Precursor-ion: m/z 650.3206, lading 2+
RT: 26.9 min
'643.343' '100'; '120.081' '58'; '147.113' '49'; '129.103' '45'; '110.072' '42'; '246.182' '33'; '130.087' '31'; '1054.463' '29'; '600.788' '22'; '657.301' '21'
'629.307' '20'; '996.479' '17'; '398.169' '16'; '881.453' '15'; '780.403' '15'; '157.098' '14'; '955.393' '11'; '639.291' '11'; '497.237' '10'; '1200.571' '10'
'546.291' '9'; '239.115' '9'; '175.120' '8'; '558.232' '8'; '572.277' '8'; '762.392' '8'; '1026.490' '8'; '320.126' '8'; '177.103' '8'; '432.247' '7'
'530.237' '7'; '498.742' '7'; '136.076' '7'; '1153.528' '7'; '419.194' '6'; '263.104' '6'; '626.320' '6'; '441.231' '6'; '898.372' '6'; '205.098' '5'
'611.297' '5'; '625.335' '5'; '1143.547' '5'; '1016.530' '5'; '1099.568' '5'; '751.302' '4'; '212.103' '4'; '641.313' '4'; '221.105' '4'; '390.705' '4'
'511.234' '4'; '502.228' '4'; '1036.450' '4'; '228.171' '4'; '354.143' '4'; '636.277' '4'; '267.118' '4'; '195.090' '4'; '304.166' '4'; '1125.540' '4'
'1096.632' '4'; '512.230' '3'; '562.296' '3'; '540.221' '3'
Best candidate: VGFDTHPNGEVK
Probability: 0.99
Modified residues: none | Elemental formula: C57H86N16O19 | Theoretical neutral mass: 1298.6255 Da | Mass error: +0.9 ppm | Intensity explained: 87% | Measured neutral mass: 1298.627 Da | Order not fixed by the main ion series: G9-E10
Explained peaks:
'643.343' '100' y_6+; '120.081' '58' immonium F; '147.113' '49' y_1+; '129.103' '45' a_2+; '110.072' '42' immonium H; '246.182' '33' y_2+; '130.087' '31' y_1-NH3+; '1054.463' '29' b_10+; '600.788' '22' y_11++; '657.301' '21' b_6+
'629.307' '20' a_6+; '996.479' '17' y_9+; '398.169' '16' internal PNGE; '881.453' '15' y_8+; '780.403' '15' y_7+; '157.098' '14' b_2+; '955.393' '11' unknown; '639.291' '11' b_6-H2O+; '497.237' '10' internal PNGEV; '1200.571' '10' y_11+
'546.291' '9' y_5+; '239.115' '9' internal TH; '175.120' '8' unknown; '558.232' '8' unknown; '572.277' '8' y_10++; '762.392' '8' y_7-H2O+; '1026.490' '8' unknown; '320.126' '8' internal GFD; '177.103' '8' internal GF-CO; '432.247' '7' y_4+
'530.237' '7' unknown; '498.742' '7' y_9++; '136.076' '7' unknown; '1153.528' '7' b_11+; '419.194' '6' b_4+; '263.104' '6' internal FD; '626.320' '6' y_6-NH3+; '441.231' '6' y_8++; '898.372' '6' unknown; '205.098' '5' internal GF
'611.297' '5' unknown; '625.335' '5' y_6-H2O+; '1143.547' '5' y_10+; '1016.530' '5' unknown; '1099.568' '5' unknown; '751.302' '4' unknown; '212.103' '4' internal PN; '641.313' '4' precursor-H2O++; '221.105' '4' internal TH-H2O; '390.705' '4' y_7++
'511.234' '4' unknown; '502.228' '4' b_5-H2O+; '1036.450' '4' b_10-H2O+; '228.171' '4' y_2-H2O+; '354.143' '4' internal DTH; '636.277' '4' unknown; '267.118' '4' unknown; '195.090' '4' unknown; '304.166' '4' b_3+; '1125.540' '4' y_10-H2O+
'1096.632' '4' unknown; '512.230' '3' unknown; '562.296' '3' unknown; '540.221' '3' unknown

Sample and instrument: Digestion enzyme: trypsin. Ions fragmented via HCD.